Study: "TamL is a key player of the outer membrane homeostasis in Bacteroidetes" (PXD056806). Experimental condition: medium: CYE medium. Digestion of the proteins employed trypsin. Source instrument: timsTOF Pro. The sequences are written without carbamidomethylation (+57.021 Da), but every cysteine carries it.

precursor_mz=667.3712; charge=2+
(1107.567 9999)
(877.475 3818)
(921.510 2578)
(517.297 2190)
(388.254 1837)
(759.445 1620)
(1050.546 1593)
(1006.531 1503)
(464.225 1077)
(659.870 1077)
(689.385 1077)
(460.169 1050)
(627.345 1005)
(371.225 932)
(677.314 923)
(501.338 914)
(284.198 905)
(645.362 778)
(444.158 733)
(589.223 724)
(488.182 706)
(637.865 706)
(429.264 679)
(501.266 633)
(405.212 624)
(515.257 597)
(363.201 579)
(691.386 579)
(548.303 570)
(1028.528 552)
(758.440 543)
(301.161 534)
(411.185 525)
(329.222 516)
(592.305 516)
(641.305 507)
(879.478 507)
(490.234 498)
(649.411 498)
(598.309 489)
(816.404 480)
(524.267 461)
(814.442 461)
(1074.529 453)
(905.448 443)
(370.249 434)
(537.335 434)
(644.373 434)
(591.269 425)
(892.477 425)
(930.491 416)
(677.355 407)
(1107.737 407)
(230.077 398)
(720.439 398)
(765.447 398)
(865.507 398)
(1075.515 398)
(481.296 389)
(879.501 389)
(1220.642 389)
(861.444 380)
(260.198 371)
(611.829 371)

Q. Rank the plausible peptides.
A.
- LGIEYLQEQLK (0.98)

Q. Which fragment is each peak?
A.
  260.198 y2
  284.198 b3
  371.225 y3-NH3
  388.254 y3
  405.212 internal-YLQ
  517.297 y4
  627.345 y5-H2O
  645.362 y5
  689.385 b6
  758.440 y6
  921.510 y7
  1050.546 y8
  1074.529 b9
  1220.642 y10

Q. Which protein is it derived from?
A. tRNA dimethylallyltransferase (miaA, A5FE96), residues 132 to 142.